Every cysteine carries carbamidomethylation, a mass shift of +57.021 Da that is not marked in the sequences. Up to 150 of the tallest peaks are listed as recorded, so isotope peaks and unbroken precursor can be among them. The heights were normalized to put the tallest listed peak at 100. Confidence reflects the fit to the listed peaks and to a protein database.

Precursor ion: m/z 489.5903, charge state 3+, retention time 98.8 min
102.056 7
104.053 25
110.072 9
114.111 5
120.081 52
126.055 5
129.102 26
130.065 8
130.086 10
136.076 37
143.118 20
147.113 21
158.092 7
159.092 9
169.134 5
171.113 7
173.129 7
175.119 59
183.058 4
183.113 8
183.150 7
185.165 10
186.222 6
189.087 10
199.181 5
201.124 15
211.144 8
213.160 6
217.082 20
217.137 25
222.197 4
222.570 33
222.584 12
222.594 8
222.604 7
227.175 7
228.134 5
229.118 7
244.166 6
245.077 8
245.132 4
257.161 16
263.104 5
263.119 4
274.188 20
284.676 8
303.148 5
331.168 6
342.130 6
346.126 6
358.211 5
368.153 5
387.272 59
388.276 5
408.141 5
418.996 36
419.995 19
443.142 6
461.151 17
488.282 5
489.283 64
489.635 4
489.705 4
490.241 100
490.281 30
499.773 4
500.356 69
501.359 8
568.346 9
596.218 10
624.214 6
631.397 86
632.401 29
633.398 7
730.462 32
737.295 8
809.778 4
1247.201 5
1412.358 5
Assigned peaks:
* 175.119 = y1 +R
* 274.188 = y2 +V
* 387.272 = y3 +I
* 500.356 = y4 +I
* 631.397 = y5 +M
* 730.462 = y6 +V
* 217.082 = b2 +SE
* 346.126 = b3 +E
* 461.151 = b4 +D
* 624.214 = b5 +Y
* 737.295 = b6 +L
* 158.092 = y1-NH3
* 257.161 = y2-NH3
* 443.142 = b4-H2O
* 189.087 = a2
* 596.218 = a5
* 185.165 = internal LV-CO
* 199.181 = internal II-CO
* 213.160 = internal LV
* 217.137 = internal MI-CO
* 227.175 = internal II
* 245.077 = internal ED
* 245.132 = internal MI
* 408.141 = internal EDY
* 102.056 = imm E
* 104.053 = imm M
* 136.076 = imm Y
* 388.276 = y3 M+1
* 501.359 = y4 M+1
* 632.401 = y5 M+1
Peptide call: SEEDYLVMIIVR (almost certain, 99%)
Modifications: none
Bonds covered: 10 of 11
Source protein: RNA-binding protein 15 (RBM15, Q96T37)
Species: Homo sapiens
Order not fixed by the main ion series: S1-E2

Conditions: Sample origin: Homo sapiens. Protein digestion was performed with trypsin. Peptides were fragmented with HCD.